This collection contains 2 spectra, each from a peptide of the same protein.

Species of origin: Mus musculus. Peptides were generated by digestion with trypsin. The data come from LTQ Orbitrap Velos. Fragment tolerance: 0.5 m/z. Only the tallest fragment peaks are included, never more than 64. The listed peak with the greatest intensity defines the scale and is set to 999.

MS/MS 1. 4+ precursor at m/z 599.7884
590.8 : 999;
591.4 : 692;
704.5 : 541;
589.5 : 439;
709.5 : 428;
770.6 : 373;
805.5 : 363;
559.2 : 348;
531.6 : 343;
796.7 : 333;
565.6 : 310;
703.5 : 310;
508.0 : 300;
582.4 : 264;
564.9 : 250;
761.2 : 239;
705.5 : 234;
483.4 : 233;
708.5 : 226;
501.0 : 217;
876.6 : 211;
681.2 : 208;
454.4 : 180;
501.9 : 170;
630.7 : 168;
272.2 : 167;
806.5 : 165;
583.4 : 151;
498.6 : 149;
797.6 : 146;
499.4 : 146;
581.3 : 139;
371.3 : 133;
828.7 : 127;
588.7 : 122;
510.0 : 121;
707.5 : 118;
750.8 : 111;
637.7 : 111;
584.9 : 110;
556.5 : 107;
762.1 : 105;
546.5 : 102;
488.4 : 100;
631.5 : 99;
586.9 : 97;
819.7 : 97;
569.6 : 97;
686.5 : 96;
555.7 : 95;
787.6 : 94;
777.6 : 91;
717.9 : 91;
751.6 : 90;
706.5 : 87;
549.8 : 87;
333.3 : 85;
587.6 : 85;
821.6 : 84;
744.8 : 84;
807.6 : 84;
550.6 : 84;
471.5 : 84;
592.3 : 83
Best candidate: RDVKEIYSHMTC(+57.02)ATDTQNVK - 99%
Interpreted peaks: 488.4 [y4] | 589.5 [y5] | 704.5 [y6] | 805.5 [y7] | 876.6 [y8] | 569.6 [y10²⁺] | 703.5 [y12²⁺] | 828.7 [y14²⁺] | 709.5 [y18³⁺] | 272.2 [b2] | 371.3 [b3] | 630.7 [b10²⁺] | 681.2 [b11²⁺] | 761.2 [b12²⁺] | 508.0 [b12³⁺] | 796.7 [b13²⁺] | 531.6 [b13³⁺] | 787.6 [b13-H2O²⁺ or y7-H2O] | 705.5 [y6 isotope] | 806.5 [y7 isotope]

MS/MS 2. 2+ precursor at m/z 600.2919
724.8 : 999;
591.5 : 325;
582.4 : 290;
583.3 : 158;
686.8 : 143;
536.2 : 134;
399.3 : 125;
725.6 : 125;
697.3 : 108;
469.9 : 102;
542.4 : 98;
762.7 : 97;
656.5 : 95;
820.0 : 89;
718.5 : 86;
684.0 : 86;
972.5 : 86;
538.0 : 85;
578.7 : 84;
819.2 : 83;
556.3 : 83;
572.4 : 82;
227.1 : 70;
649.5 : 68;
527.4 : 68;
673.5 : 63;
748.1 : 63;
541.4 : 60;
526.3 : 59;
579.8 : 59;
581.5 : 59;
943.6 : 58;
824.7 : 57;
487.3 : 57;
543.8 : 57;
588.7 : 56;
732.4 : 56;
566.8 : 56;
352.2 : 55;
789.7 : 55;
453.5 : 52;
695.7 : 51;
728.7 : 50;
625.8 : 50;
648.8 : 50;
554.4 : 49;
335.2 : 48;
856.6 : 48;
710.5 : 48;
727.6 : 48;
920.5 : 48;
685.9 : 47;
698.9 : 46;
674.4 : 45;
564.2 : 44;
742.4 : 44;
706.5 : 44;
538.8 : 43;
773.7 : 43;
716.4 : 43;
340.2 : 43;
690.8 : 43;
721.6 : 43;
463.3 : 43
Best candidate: GAGASAEEKHSR - 99%
Interpreted peaks: 399.3 [y3] | 527.4 [y4] | 656.5 [y5] | 856.6 [y7] | 943.6 [y8] | 536.2 [y10²⁺] | 673.5 [b8] | 469.9 [b10²⁺] | 526.3 [b7-H2O] | 920.5 [b10-H2O] | 591.5 [prec-H2O²⁺]

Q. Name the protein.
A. Guanine nucleotide-binding protein G(t) subunit alpha-1 (Gnat1, P20612).

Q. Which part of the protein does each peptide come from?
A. GAGASAEEKHSR (2-13), RDVKEIYSHMTCATDTQNVK (310-329).

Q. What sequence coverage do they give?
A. 9% of the protein: 32 of 350 residues.